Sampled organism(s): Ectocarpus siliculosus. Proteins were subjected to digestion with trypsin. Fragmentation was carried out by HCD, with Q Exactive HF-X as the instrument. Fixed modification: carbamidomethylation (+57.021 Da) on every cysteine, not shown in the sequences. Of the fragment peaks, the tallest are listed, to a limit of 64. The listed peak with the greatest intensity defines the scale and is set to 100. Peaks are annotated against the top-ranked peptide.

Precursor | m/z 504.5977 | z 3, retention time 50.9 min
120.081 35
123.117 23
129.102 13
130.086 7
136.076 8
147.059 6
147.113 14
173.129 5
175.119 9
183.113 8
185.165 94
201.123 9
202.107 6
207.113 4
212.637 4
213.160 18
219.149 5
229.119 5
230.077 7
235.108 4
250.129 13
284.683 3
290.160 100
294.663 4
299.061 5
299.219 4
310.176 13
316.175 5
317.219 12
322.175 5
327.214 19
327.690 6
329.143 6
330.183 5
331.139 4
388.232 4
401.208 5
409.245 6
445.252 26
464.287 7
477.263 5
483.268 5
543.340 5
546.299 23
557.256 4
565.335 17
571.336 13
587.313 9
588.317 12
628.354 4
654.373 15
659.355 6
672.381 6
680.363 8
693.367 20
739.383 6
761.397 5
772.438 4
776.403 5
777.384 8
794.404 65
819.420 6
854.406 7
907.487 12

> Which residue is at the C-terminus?
Arginine, R.

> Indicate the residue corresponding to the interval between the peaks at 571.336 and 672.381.
A residue mass of 101.048, that of threonine (T), matches the observed gap of 101.045.

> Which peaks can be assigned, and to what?
120.081 = imm. F; 175.119 = y1+; 212.637 = b4++; 299.219 = a3+; 327.214 = b3+; 327.690 = b6-H2O++; 388.232 = y4+; 401.208 = b7-H2O++; 445.252 = y5+; 483.268 = precursor-CH4SO+++; 543.340 = a5+; 546.299 = y6+; 571.336 = b5+; 654.373 = b6-H2O+; 672.381 = b6+; 693.367 = y7+; 776.403 = y8-CH4SO+; 819.420 = b7+

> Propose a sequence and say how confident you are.
RAVPFTM(ox)FTGGVGR
Posterior probability: 0.99
Could also be: -
Probably co-isolated: VINDTFGLK (2+, m/z 503.78): 147.113 = y1+; 213.160 = b2+; 317.219 = y3+; 464.287 = y4+; 565.335 = y5+; 680.363 = y6+; 794.404 = y7+; 907.487 = y8+